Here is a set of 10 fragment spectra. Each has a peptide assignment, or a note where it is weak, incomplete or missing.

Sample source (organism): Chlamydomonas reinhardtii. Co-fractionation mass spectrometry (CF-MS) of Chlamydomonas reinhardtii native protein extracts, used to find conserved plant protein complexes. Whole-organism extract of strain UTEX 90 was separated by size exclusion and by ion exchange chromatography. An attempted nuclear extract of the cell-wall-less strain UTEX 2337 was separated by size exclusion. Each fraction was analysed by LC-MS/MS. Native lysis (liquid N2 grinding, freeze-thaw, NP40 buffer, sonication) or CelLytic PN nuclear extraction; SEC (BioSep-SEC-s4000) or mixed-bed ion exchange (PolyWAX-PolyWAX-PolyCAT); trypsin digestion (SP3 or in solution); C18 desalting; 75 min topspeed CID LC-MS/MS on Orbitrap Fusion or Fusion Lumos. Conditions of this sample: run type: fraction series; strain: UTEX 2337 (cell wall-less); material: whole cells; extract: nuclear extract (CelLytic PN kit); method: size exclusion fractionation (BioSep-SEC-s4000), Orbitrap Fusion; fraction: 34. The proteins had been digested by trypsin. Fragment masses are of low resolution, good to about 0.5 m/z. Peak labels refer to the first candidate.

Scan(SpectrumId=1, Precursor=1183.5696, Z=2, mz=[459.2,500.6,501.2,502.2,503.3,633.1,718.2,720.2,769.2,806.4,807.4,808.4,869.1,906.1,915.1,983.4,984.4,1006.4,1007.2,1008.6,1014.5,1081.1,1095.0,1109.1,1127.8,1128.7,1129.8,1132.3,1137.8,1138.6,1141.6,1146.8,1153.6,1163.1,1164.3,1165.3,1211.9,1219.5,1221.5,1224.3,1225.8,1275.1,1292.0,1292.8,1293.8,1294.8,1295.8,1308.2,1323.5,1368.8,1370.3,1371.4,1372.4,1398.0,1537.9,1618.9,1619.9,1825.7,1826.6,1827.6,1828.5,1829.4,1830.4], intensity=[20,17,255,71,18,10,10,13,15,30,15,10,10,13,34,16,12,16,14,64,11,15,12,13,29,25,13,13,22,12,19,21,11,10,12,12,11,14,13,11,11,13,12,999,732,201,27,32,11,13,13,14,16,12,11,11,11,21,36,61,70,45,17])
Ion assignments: no ion series assigned
First choice: no reliable match

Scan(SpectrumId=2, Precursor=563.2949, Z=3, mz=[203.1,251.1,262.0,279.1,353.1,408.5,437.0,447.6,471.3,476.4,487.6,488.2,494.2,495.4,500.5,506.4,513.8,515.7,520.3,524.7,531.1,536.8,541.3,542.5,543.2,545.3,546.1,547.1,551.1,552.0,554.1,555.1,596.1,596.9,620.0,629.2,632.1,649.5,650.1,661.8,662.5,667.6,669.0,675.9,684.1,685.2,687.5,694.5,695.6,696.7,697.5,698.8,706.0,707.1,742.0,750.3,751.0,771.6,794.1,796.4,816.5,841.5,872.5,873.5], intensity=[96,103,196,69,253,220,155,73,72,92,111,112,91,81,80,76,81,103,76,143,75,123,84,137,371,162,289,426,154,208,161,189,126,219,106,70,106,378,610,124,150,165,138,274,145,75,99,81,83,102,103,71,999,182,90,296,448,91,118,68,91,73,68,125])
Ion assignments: y7²⁺ at 408.5; y8 at 872.5; y8²⁺ at 437.0; y12²⁺ at 669.0; y13²⁺ at 750.3; y14²⁺ at 794.1; b7 at 816.5; b8 at 873.5; b14²⁺ at 771.6
First choice: TSYLHTLGPWQGLSK
Confidence: 40%
Other candidates: anything else, probability 60%

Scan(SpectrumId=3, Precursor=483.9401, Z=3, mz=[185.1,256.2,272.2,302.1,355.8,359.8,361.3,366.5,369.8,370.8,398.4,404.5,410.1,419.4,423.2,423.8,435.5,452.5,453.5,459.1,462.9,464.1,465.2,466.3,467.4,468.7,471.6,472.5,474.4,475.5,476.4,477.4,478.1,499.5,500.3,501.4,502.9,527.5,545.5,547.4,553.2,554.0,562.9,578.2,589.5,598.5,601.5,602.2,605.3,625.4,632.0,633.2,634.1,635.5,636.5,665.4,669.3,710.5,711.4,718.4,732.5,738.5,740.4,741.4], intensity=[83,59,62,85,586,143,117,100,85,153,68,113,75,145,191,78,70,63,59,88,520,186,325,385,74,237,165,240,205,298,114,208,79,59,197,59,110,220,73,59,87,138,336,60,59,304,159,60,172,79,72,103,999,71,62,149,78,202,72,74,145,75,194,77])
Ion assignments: y4 at 500.3; y6 at 710.5; y6²⁺ at 355.8; y9²⁺ at 477.4; b2 at 256.2; b6 at 669.3; b7 at 740.4; b7²⁺ at 370.8; b8²⁺ at 419.4; y2-H2O at 272.2; y4 isotope at 501.4; y6 isotope at 711.4; b7 isotope at 741.4
First choice: RVQLDGAPLPLDR
Confidence: 35%
Other candidates: anything else, probability 65%

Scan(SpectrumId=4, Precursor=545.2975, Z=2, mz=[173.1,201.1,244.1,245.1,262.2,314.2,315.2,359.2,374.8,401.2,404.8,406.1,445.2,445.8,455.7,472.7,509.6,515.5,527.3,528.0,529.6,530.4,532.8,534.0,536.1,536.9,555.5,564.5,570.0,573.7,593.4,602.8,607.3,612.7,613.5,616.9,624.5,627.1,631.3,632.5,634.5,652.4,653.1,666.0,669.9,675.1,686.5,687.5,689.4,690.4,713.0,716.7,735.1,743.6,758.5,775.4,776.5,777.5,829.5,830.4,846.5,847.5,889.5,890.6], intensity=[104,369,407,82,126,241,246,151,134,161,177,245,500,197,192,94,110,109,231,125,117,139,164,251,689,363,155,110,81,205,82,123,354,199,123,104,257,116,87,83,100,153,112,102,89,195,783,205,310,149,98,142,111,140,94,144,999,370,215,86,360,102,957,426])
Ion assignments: y2 at 244.1; y3 at 315.2; y6 at 689.4; y7 at 776.5; y8 at 889.5; y8²⁺ at 445.2; b2 at 201.1; b3 at 314.2; b4 at 401.2; b7 at 775.4; b8 at 846.5; a2 at 173.1; y7-H2O or b7-NH3 at 758.5; prec-H2O²⁺ at 536.1; y6 isotope at 690.4; y7 isotope at 777.5; b8 isotope at 847.5; y8 isotope at 890.6
First choice: AEISFNLAPK
Confidence: 95%

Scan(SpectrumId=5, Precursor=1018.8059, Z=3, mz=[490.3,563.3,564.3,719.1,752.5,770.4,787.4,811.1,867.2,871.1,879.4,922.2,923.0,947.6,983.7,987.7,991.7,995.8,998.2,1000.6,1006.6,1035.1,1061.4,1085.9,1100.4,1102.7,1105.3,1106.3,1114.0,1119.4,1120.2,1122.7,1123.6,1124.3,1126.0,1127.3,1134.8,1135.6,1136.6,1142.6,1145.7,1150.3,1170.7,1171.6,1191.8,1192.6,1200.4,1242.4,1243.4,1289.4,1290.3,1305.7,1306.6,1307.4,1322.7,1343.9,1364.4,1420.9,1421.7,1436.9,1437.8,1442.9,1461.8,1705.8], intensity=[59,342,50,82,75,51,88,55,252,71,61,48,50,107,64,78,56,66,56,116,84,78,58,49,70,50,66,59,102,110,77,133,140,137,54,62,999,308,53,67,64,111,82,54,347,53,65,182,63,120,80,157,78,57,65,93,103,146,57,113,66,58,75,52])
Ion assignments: y5 at 563.3; y9 at 991.7; y16²⁺ at 867.2; y19²⁺ at 1085.9; y20²⁺ at 1134.8; y21²⁺ at 1191.8; y22²⁺ at 1242.4; y24²⁺ at 1364.4; y25²⁺ at 1420.9; y25³⁺ at 947.6; b7 at 787.4; b11 at 1322.7; b24²⁺ at 1343.9; b7-NH3 at 770.4; b11-NH3 at 1305.7; y5 isotope at 564.3
First choice: TILDETNPFYQPALTDEDLAEDPPGHR
Confidence: 90%

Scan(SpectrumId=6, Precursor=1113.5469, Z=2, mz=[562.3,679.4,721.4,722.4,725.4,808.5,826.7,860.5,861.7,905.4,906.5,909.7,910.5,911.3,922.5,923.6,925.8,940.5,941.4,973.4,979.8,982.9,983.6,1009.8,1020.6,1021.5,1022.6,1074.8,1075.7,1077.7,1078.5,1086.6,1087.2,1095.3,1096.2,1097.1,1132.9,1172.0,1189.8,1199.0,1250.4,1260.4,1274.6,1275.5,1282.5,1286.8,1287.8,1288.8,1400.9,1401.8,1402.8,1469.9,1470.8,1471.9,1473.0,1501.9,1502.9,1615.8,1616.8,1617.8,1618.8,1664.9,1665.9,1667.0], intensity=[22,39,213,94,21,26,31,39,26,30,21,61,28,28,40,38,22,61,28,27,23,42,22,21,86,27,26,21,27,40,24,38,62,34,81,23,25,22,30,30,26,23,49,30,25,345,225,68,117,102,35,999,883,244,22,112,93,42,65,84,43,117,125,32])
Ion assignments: y8 at 860.5; y11 at 1189.8; y12 at 1286.8; y13 at 1400.9; y14 at 1501.9; y15 at 1664.9; b5 at 562.3; b6 at 725.4; b8 at 940.5; b7-H2O at 808.5; b8-H2O at 922.5; b9-NH3 at 1020.6; y8 isotope at 861.7; b8 isotope at 941.4; b9-NH3 isotope at 1021.5; y12 isotope at 1287.8; y13 isotope at 1401.8; y14 isotope at 1502.9; y15 isotope at 1665.9
First choice: VYEGIYTNPDTLEESVVAVK
Confidence: 90%

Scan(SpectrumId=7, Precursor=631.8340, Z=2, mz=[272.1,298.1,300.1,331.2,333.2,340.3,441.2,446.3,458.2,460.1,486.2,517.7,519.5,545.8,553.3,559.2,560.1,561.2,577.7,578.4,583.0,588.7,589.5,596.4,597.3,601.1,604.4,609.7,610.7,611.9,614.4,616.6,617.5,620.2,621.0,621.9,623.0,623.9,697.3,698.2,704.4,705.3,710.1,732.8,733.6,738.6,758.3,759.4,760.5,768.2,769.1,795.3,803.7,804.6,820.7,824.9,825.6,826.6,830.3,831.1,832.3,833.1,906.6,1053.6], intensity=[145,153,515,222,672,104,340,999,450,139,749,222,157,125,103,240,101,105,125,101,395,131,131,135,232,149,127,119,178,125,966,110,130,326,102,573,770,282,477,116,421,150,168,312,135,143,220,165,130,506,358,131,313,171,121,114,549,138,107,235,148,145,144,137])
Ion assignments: no ion series assigned
First choice: no peptide assigned

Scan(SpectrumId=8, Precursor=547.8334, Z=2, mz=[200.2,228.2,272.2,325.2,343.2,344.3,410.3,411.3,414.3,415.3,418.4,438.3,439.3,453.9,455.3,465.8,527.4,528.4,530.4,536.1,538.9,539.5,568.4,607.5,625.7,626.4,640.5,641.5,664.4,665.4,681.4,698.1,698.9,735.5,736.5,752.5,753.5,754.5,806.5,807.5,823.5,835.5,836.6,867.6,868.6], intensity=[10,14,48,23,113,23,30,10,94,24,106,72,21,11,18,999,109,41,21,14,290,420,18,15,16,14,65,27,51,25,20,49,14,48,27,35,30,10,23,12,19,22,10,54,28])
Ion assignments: y2 at 272.2; y3 at 343.2; y4 at 414.3; y5 at 527.4; y6 at 640.5; y8 at 867.6; b5 at 568.4; b6 at 681.4; b7 at 752.5; b8 at 823.5; b4-NH3 at 438.3; b6-NH3 at 664.4; b8-NH3 at 806.5; prec-H2O²⁺ at 538.9; y4 isotope at 415.3; b4-NH3 isotope at 439.3; y5 isotope at 528.4; y6 isotope at 641.5; b6-NH3 isotope at 665.4; b8-NH3 isotope at 807.5; y8 isotope at 868.6
First choice: QVNLLLAAPR
Confidence: 90%

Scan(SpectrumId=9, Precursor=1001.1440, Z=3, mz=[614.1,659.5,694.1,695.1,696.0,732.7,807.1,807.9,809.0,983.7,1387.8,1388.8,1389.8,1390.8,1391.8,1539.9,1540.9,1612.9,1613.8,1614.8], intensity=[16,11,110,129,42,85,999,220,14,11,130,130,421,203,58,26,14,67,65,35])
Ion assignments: no ion series assigned
First choice: no reliable match

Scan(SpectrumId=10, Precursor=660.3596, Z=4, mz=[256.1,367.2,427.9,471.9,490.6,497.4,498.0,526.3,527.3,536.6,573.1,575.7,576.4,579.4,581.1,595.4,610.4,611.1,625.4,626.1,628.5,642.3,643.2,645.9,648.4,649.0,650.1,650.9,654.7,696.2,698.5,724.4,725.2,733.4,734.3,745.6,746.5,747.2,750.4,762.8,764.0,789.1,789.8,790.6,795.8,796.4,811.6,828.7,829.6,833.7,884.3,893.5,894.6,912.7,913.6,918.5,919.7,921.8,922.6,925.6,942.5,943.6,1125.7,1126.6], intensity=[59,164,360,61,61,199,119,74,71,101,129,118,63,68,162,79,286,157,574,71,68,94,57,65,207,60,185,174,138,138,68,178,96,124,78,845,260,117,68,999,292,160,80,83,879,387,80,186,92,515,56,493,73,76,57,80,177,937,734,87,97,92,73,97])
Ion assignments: no ion series assigned
First choice: no confident match